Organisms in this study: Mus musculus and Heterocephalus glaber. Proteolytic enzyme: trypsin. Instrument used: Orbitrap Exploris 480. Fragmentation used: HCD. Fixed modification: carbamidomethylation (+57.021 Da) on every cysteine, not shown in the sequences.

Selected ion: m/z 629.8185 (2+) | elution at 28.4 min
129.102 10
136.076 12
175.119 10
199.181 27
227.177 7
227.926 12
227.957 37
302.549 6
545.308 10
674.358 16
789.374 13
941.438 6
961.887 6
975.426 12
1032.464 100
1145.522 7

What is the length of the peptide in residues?
12 residues long.

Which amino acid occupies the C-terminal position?
R = arginine.

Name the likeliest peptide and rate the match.
#1 LLGGEDEAEVAR	99%

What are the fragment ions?
175.12 -> y1, 199.18 -> a2, 227.18 -> b2, 545.31 -> y5, 674.36 -> y6, 789.37 -> y7, 975.43 -> y9, 1032.46 -> y10, 1145.52 -> y11

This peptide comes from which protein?
Microtubule-associated protein 1S isoform X2 (Map1s, A0AAX6SE29, Heterocephalus glaber), residues 337 to 348.

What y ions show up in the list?
y1, y5, y6, y7, y9, y10 and y11.

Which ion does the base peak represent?
That peak, m/z 1032.464, is y10: the last 10 residues (GGEDEAEVAR), charge 1+.